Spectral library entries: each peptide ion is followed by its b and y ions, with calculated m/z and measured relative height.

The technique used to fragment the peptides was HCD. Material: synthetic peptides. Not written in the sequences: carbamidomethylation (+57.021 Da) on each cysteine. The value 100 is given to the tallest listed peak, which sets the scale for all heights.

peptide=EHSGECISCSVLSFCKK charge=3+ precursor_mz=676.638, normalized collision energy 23
147.113 2 y1
267.109 38 b2
275.208 2 y2
354.141 6 b3
391.715 7 y6++
407.163 2 b7++
435.238 1 y3
441.249 4 y7++
450.679 5 b8++
484.765 3 y8++
564.781 3 y9++
582.307 9 y4
608.297 6 y10++
623.745 3 b11++
664.839 3 y11++
669.339 25 y5
700.236 7 b6
744.854 8 y12++
782.423 23 y6
809.375 2 y13++
813.320 7 b7
837.886 24 y14++
881.402 100 y15++
968.523 8 y8
1128.554 5 y9
1147.414 2 b10
1215.586 7 y10

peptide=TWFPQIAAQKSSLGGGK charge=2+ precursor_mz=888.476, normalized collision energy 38
147.113 51 y1
204.134 15 y2
261.156 24 y3
288.134 100 b2
318.177 27 y4
518.293 26 y6
605.325 46 y7
733.420 23 y8
861.479 16 y9
932.516 17 y10
1003.553 39 y11
1116.637 26 y12

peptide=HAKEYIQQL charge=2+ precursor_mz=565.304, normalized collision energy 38
132.102 36 y1
209.103 100 b2
260.160 15 y2
315.156 21 b5++
337.198 20 b3
371.698 10 b6++
435.727 21 b7++
466.241 27 b4
629.304 59 b5
742.388 46 b6
870.447 25 b7

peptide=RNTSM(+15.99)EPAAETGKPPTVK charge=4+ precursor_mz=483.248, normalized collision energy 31
147.113 32 y1
271.151 6 b2
368.158 5 b6++
372.199 18 b3
399.228 23 y12+++
414.253 5 y8++
444.282 5 y4
459.231 38 b4
514.293 19 y10++
541.334 54 y5
549.811 23 y11++
598.338 100 y12++
606.266 47 b5
726.451 14 y7
735.309 22 b6
827.499 21 y8
956.541 6 y9
1027.578 8 y10
1098.615 7 y11

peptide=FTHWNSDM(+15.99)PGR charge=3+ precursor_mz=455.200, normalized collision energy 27
165.100 10 y3++
175.119 9 y1
232.140 6 y2
238.618 6 y4++
249.123 3 b2
296.131 1 y5++
329.193 100 y3
343.656 4 b5++
386.182 13 b3
387.172 4 b6++
444.685 15 b7++
476.229 23 y4
518.203 3 b8++
558.238 4 y9++
572.262 5 b4
591.255 8 y5
608.762 4 y10++
678.288 3 y6
686.305 8 b5
773.337 4 b6
792.331 2 y7
888.363 19 b7
978.410 1 y8
1035.399 1 b8

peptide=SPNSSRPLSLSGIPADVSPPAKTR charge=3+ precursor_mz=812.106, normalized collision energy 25
175.119 1 y1
185.092 1 b2
276.167 1 y2
335.206 7 y6++
378.722 4 y7++
386.167 1 b4
428.256 3 y8++
485.769 2 y9++
520.280 2 b10++
563.796 2 b11++
569.814 100 y11++
572.352 2 y5
592.307 24 b12++
626.356 2 y12++
629.300 1 b6
648.849 21 b13++
669.404 18 y6
697.375 3 b14++
698.383 3 y14++
732.894 2 b15++
756.436 19 y7
790.407 4 b16++
839.437 1 b8
839.942 4 b17++
855.505 6 y8
883.458 4 b18++
970.532 6 y9
1039.553 2 b10
1041.569 4 y10
1126.585 1 b11
1138.621 50 y11
1183.607 16 b12
1296.691 38 b13

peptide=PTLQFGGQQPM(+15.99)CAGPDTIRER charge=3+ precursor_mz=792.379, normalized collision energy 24
175.119 6 y1
199.108 44 b2
312.192 18 b3
337.701 18 y5++
440.250 39 b4
443.741 2 y7++
472.251 6 y8++
507.770 3 y9++
587.319 22 b5
587.785 3 y10++
674.394 5 y5
709.829 31 y12++
773.859 8 y13++
837.888 5 y14++
866.399 23 y15++
894.909 97 y16++
957.479 6 b9
968.444 100 y17++
1032.473 56 y18++
1089.015 47 y19++
1139.539 21 y20++

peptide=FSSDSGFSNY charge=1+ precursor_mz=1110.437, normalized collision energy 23
235.108 3 b2
296.124 9 y2
322.140 1 b3
383.156 13 y3
437.167 12 b4
524.199 13 b5
530.225 19 y4
581.220 38 b6
587.246 25 y5
674.278 42 y6
728.289 100 b7
789.305 14 y7
815.321 49 b8
876.337 39 y8
929.364 55 b9
963.369 6 y9

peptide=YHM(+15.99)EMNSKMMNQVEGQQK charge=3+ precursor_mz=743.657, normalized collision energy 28
147.113 8 y1
275.171 6 y2
301.130 100 b2
448.165 7 b3
460.251 22 y4
519.213 2 b8++
531.256 2 y9++
577.208 3 b4
584.733 11 b9++
589.294 24 y5
650.253 10 b10++
688.362 20 y6
707.275 7 b11++
708.248 5 b5
761.361 5 y13++
771.304 8 b12++
816.421 9 y7
820.838 9 b13++
822.291 2 b6
826.881 7 y14++
885.359 7 b14++
891.403 12 y15++
909.323 6 b7
930.464 20 y8
964.920 94 y16++
977.899 4 b16++
1037.418 5 b8
1041.929 5 b17++
1061.504 17 y9
1192.545 11 y10